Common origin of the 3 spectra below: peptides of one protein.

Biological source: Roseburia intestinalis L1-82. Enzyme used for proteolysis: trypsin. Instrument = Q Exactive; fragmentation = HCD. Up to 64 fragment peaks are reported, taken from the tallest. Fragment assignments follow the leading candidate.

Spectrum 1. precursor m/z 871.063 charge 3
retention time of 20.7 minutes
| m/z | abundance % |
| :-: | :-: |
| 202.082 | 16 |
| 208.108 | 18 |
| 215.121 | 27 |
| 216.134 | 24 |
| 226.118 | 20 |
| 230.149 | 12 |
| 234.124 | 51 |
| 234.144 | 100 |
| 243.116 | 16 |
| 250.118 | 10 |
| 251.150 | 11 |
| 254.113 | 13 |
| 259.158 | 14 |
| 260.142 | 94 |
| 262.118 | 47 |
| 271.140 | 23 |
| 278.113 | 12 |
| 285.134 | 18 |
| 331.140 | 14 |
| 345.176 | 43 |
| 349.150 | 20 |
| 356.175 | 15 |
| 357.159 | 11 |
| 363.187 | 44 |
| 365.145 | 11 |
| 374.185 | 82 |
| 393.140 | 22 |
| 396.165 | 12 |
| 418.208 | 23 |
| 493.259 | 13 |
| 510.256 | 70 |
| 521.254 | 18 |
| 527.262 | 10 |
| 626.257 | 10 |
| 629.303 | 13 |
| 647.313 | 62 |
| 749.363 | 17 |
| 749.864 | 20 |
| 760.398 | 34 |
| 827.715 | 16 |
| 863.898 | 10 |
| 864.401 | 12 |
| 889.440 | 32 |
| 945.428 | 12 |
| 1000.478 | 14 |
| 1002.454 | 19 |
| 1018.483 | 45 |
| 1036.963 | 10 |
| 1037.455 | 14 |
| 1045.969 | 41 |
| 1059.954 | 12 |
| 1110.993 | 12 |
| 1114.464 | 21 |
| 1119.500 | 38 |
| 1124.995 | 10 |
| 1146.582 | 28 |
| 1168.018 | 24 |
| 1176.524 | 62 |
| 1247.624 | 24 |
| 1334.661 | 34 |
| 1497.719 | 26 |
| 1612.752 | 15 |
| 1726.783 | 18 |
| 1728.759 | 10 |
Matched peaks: y2 234.144, y3 363.187, y4 510.256, y5 647.313, y6 760.398, y7 889.440, y8 1018.483, y9 1146.582, y10 1247.624, y11 1334.661, y12 1497.719, y12^2 749.363, y13 1612.752, y14 1726.783, y14^2 863.898, y15^2 945.428, y16^2 1002.454, y17^2 1045.969, y18^2 1119.500, y19^2 1176.524, b2 260.142, b3 374.185, b4 521.254, b9 1114.464, b18^2 1124.995, y2-H2O 216.134, y3-H2O 345.176, y5-H2O 629.303, y8-H2O 1000.478, y17-H2O^2 1036.963, y17-NH3^2 1037.455, y18-NH3^2 1110.993, y19-NH3^2 1168.018, b2-NH3 243.116, b3-H2O 356.175, b3-NH3 357.159, a4 493.259, internal-SN 202.082, internal-TK 230.149, internal-NF-CO 234.124, internal-NY-CO 250.118, internal-LH 251.150, internal-NF 262.118, internal-NY 278.113, internal-HF 285.134, internal-NFS-H2O 331.140, internal-NFS 349.150, internal-SNY 365.145, internal-YND 393.140, internal-ELHF 527.262, y12^2 13C 749.864, y14^2 13C 864.401
Matches:
1. MKNFSNYNDYSTKEELHFESK - 0.99

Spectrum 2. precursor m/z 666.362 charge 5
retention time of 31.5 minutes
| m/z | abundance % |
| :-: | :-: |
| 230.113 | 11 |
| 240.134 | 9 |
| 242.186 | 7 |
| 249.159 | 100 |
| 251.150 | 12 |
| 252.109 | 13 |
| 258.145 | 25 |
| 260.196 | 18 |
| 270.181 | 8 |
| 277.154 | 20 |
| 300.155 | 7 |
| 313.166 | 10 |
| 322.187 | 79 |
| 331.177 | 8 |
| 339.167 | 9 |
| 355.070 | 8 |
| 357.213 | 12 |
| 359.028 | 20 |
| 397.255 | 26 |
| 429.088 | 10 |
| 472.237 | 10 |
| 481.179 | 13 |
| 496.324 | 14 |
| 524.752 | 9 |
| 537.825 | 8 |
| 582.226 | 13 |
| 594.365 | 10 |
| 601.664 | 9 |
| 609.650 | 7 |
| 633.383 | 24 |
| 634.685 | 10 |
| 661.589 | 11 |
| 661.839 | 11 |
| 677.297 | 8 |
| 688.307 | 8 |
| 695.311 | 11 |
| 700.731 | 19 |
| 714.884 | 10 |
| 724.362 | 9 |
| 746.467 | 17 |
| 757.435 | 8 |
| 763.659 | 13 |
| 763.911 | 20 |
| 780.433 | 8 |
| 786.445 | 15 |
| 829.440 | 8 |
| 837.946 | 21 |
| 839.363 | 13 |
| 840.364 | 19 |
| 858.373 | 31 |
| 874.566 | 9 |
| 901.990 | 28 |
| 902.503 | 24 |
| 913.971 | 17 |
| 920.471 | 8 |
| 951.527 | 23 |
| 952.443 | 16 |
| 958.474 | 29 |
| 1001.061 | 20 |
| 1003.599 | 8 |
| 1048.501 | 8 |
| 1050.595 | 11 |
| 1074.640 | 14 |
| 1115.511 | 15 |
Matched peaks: y2 260.196, y3 397.255, y4 496.324, y5 633.383, y6 746.467, y7 874.566, y8 1003.599, y9 1074.640, y9^2 537.825, y10^2 594.365, y13^2 780.433, y14^2 837.946, y15^2 901.990, y15^3 601.664, y16^2 951.527, y16^3 634.685, y17^2 1001.061, y18^2 1050.595, y18^3 700.731, y20^3 757.435, y21^3 786.445, b2 277.154, b8 858.373, b11 1115.511, y2-H2O 242.186, b8-H2O 840.364, a2 249.159, internal-EK-H2O 240.134, internal-IH 251.150, internal-HN 252.109, internal-EK 258.145, internal-GIV 270.181, internal-SGIV 357.213
Matches:
1. YLGGHNDTISGIVVVKDNEEIAEKIHVHIK - 0.99

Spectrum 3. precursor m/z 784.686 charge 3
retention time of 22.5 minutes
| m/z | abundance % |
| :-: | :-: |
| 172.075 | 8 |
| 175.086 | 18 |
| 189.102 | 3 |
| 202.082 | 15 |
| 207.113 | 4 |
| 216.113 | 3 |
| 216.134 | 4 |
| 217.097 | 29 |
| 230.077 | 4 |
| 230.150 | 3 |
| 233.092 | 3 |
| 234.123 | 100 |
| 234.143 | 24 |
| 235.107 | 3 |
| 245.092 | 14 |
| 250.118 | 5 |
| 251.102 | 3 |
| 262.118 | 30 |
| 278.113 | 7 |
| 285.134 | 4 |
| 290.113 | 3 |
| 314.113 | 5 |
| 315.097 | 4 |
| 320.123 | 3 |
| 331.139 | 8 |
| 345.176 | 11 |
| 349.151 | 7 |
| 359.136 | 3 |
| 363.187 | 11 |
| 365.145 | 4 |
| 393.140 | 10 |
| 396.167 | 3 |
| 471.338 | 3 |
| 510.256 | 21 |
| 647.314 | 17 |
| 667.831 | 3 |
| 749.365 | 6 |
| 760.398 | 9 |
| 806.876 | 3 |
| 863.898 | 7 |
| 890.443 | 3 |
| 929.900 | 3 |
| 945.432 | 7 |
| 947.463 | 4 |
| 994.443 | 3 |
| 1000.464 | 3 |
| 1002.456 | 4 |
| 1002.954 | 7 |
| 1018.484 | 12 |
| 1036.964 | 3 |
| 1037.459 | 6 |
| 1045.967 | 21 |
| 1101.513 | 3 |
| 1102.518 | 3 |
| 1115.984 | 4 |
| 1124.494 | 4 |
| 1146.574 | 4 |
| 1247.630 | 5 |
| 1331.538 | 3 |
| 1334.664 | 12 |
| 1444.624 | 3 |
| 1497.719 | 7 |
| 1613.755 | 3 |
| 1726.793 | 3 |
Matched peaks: y2 234.143, y3 363.187, y4 510.256, y5 647.314, y6 760.398, y8 1018.484, y9 1146.574, y10 1247.630, y11 1334.664, y11^2 667.831, y12 1497.719, y12^2 749.365, y13^2 806.876, y14 1726.793, y14^2 863.898, y15^2 945.432, y16^2 1002.456, y17^2 1045.967, b2 262.118, b3 349.151, y2-H2O 216.134, y3-H2O 345.176, y8-H2O 1000.464, y17-H2O^2 1036.964, y17-NH3^2 1037.459, b2-NH3 245.092, b3-H2O 331.139, a2 234.123, internal-SN 202.082, internal-FS-CO 207.113, internal-FS-H2O 217.097, internal-ND 230.077, internal-TK 230.150, internal-YS-H2O 233.092, internal-FS 235.107, internal-NY-CO 250.118, internal-YS 251.102, internal-NY 278.113, internal-HF 285.134, internal-SNY 365.145, internal-YND 393.140, y16^2 13C 1002.954
Matches:
1. NFSNYNDYSTKEELHFESK - 0.99

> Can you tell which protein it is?
Cys/Met metabolism PLP-dependent enzyme (mccB, C7GD73).

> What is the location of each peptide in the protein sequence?
MKNFSNYNDYSTKEELHFESK (1-21), NFSNYNDYSTKEELHFESK (3-21), YLGGHNDTISGIVVVKDNEEIAEKIHVHIK (211-240).

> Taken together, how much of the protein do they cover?
13%, that is 51 of 394 residues.